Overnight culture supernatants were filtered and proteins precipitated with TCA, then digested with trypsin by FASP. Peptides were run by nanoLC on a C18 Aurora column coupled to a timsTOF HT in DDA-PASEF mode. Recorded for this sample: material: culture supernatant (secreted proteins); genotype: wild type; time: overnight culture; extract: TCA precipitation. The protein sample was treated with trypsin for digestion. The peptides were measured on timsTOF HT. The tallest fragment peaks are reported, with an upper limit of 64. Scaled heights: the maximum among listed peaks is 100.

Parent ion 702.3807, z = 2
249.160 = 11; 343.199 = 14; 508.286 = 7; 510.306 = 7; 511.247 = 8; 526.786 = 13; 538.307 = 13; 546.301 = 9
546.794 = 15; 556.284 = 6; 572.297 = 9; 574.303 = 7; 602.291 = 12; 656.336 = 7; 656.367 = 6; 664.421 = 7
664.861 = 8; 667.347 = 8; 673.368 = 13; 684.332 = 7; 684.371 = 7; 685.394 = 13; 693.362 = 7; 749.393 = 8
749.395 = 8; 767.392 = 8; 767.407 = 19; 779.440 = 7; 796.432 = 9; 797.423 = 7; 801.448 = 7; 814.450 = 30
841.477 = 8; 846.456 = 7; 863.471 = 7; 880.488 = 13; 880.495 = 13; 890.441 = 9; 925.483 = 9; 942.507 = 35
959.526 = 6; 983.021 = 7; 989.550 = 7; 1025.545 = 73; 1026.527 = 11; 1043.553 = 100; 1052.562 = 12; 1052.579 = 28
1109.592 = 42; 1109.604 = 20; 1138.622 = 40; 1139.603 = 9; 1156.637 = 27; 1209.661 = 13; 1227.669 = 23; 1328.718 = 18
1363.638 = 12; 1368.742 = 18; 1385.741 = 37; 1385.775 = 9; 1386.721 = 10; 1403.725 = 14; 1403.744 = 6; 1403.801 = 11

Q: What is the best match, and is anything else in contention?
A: YLGPNGVLQTLATG (prob. 0.99)

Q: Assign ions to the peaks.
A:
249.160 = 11 [a(2)]; 343.199 = 14 [y(4)-H2O]; 508.286 = 7 [none]; 510.306 = 7 [none]; 511.247 = 8 [none]; 526.786 = 13 [none]; 538.307 = 13 [none]; 546.301 = 9 [none]
546.794 = 15 [none]; 556.284 = 6 [none]; 572.297 = 9 [y(6)-H2O]; 574.303 = 7 [a(6)]; 602.291 = 12 [b(6)]; 656.336 = 7 [none]; 656.367 = 6 [none]; 664.421 = 7 [none]
664.861 = 8 [none]; 667.347 = 8 [none]; 673.368 = 13 [none]; 684.332 = 7 [b(7)-NH3]; 684.371 = 7 [none]; 685.394 = 13 [y(7)-H2O]; 693.362 = 7 [precursor-H2O++]; 749.393 = 8 [none]
749.395 = 8 [none]; 767.392 = 8 [none]; 767.407 = 19 [none]; 779.440 = 7 [none]; 796.432 = 9 [b(8)-H2O]; 797.423 = 7 [b(8)-NH3]; 801.448 = 7 [none]; 814.450 = 30 [b(8)]
841.477 = 8 [y(9)-H2O]; 846.456 = 7 [none]; 863.471 = 7 [none]; 880.488 = 13 [none]; 880.495 = 13 [none]; 890.441 = 9 [none]; 925.483 = 9 [b(9)-NH3]; 942.507 = 35 [b(9)]
959.526 = 6 [none]; 983.021 = 7 [none]; 989.550 = 7 [none]; 1025.545 = 73 [b(10)-H2O]; 1026.527 = 11 [b(10)-NH3]; 1043.553 = 100 [b(10)]; 1052.562 = 12 [none]; 1052.579 = 28 [y(11)-H2O]
1109.592 = 42 [y(12)-H2O]; 1109.604 = 20 [none]; 1138.622 = 40 [b(11)-H2O]; 1139.603 = 9 [b(11)-NH3]; 1156.637 = 27 [b(11)]; 1209.661 = 13 [b(12)-H2O]; 1227.669 = 23 [b(12)]; 1328.718 = 18 [b(13)]
1363.638 = 12 [none]; 1368.742 = 18 [none]; 1385.741 = 37 [none]; 1385.775 = 9 [none]; 1386.721 = 10 [none]; 1403.725 = 14 [none]; 1403.744 = 6 [none]; 1403.801 = 11 [none]

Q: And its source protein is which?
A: T9SS C-terminal target domain-containing protein (D1631_04930, A0A3M7TCW8), residues 166 to 179 (other genes whose proteins hold it: 1).

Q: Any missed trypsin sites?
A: Zero.

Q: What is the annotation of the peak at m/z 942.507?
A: At m/z 942.507: b(9), corresponding to the first 9 residues (YLGPNGVLQ), charge 1+.

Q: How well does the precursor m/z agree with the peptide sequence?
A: The deviation from the calculated m/z of 702.3801 is +0.9 ppm.